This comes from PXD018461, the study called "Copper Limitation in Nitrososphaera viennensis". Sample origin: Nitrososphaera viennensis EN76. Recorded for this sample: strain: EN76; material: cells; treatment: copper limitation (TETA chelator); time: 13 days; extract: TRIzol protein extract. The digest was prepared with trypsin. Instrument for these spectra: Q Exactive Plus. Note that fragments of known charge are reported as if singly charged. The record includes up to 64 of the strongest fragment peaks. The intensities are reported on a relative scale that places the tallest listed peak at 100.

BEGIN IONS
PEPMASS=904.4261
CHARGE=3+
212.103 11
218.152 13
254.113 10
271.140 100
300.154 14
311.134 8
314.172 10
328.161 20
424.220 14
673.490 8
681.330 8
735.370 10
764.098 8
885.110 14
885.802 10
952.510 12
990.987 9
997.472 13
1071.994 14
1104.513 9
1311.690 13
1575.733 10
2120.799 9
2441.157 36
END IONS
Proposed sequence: NGVGIEYYQLGNYKTM[Oxidation]EGMESIAK
Confidence: 0.60
Measured neutral mass: 2710.256 Da
Fragment assignments: b3 (271.140), b4 (328.161), b5-NH3 (424.220), int(GIE) (300.154), y2 (218.152), b3-NH3 (254.113), y7 (735.370), b4-NH3 (311.134)